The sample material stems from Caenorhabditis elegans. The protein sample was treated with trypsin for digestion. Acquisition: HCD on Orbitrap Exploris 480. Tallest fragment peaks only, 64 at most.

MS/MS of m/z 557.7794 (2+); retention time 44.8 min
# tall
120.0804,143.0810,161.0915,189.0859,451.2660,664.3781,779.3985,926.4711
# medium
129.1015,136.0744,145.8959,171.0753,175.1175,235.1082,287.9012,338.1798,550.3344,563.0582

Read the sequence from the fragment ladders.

The precursor has m/z 557.7794 and charge 2+, which gives a neutral mass of 1113.544 Da.

Reading the y ions from the C-terminus, with water plus a proton (19.018) as the start:
y1 175.1175: +156.0997 = R
y2 338.1798: +163.0623 = Y
y3 451.2660: +113.0862 = L/I
y4 550.3344: +99.0684 = V
y5 664.3781: +114.0437 = N
y6 779.3985: +115.0204 = D
y7 926.4711: +147.0726 = F
Delta (MH+ - last y): 188.08 = perhaps G + M, or S + T (order unknown)

Putting the steps together: <188.08>FDNVLYR. This is not a full sequence. L = Leu or Ile.

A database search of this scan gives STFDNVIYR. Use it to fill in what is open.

188.08 = ST (calculated 188.080)
The whole peptide comes to 1113.545 Da, against 1113.544 measured.

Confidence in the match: 0.99
Identified fragments:
175.12  y1
338.18  y2
451.27  y3
550.33  y4
664.38  y5
779.40  y6
926.47  y7
189.09  b2
171.08  b2-H2O
161.09  a2
120.08  F immonium
136.07  Y immonium